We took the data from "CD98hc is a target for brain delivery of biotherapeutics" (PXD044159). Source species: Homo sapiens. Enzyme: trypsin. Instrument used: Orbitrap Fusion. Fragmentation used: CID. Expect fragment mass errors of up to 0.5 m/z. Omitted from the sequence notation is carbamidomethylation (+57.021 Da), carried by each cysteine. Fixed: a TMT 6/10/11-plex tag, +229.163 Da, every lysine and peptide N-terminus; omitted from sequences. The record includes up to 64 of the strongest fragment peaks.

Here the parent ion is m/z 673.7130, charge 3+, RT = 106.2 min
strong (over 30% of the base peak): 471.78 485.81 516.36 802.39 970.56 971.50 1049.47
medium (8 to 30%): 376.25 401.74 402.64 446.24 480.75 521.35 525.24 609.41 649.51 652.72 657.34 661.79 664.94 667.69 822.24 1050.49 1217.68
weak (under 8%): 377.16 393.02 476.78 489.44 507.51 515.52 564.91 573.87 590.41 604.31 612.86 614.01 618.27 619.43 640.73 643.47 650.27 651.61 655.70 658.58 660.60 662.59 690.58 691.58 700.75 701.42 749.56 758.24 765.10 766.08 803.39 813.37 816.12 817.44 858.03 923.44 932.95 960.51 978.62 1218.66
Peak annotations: 376.25 = y1 +K, 489.44 = y2 +L, 590.41 = y3 +T, 401.74 = y5^2 +PD, 970.56 = y7 +PA, 485.81 = y7^2, 521.35 = y8^2 +A, 657.34 = b4, 446.24 = b6^2 +FS, 978.62 = b7 +S, 1049.47 = b8 +A, 525.24 = b8^2, 573.87 = b9^2 +P, 1217.68 = b10 +A, 609.41 = b10^2, 766.08 = b13^2 +PDT, 822.24 = b14^2 +L, 960.51 = b7-H2O, 480.75 = b7-H2O^2, 516.36 = b8-H2O^2, 802.39 = y5 or y13^2, 667.69 = parent-H2O^3, 377.16 = y1 M+1, 971.50 = y7 M+1, 1050.49 = b8 M+1, 1218.66 = b10 M+1
Peptide call: ADLQFSSAPAPDTLK
Certainty: very strong
Mods: only the fixed ones | Elemental formula: C85[13C]8H149N19[15N]2O28 | Calculated monoisotopic mass: 2018.1090 Da | Share of listed intensity explained: 68% | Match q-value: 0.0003 | Protein: Collagen alpha-4(IV) chain (COL4A4, P53420) | Measured neutral mass: 2018.117 Da | Residues whose order the peaks leave open: A1-Q4, F5-S6, P11-D12